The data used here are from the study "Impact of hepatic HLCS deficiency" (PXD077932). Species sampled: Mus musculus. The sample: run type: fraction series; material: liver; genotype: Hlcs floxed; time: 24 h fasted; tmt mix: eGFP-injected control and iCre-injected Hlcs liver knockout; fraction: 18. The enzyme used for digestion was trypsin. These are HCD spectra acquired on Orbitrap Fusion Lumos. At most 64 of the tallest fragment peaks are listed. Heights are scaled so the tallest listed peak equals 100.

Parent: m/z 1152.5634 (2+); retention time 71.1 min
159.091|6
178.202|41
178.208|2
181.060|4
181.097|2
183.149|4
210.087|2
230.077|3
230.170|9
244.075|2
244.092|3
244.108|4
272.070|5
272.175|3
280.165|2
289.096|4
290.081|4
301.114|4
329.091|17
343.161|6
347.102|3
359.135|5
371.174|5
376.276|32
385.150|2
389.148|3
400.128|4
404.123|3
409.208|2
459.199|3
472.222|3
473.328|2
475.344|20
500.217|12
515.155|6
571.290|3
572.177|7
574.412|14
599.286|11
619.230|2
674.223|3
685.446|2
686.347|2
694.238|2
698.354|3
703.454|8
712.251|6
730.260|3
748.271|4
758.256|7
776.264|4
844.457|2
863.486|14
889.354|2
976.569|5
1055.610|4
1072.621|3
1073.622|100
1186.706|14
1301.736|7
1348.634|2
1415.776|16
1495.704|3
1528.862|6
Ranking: {"EC[+57.0215]GADGWINDIPLC[+57.0215]EVVK[+229.1629]": "confident"}
PTMs: carbamidomethylation on C2, carbamidomethylation on C14 and a TMT 6/10/11-plex tag on K18; Molecular formula: C97[13C]4H159N24[15N]O32S2; Calculated mass: 2303.1129 Da; Precursor error: -0.3 ppm; Matched intensity: 79%; Bonds covered: 13 of 17; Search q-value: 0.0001; Organism: Mus musculus; Precursor neutral mass: 2303.112 Da
Fragment assignments: [(376.276, "y1"), (475.344, "y2"), (574.412, "y3"), (703.454, "y4"), (863.486, "y5"), (976.569, "y6"), (1073.622, "y7"), (1186.706, "y8"), (1301.736, "y9"), (1415.776, "y10"), (1528.862, "y11"), (290.081, "b2"), (347.102, "b3"), (776.264, "b7"), (889.354, "b8"), (685.446, "y4-H2O"), (1055.610, "y7-H2O"), (272.070, "b2-H2O"), (329.091, "b3-H2O"), (400.128, "b4-H2O"), (515.155, "b5-H2O"), (572.177, "b6-H2O"), (758.256, "b7-H2O"), (748.271, "a7"), (230.077, "int(ND)"), (244.092, "int(GAD)"), (244.108, "int(GW)"), (289.096, "int(C[+57.0215]GA)"), (301.114, "int(GADG)"), (343.161, "int(IND)"), (359.135, "int(DGW)"), (371.174, "int(PLC[+57.0215])"), (389.148, "int(C[+57.0215]EV)"), (404.123, "int(C[+57.0215]GAD)"), (472.222, "int(DGWI)"), (500.217, "int(PLC[+57.0215]E)"), (599.286, "int(PLC[+57.0215]EV)"), (698.354, "int(PLC[+57.0215]EVV)"), (159.091, "imm W"), (230.170, "tag ion")]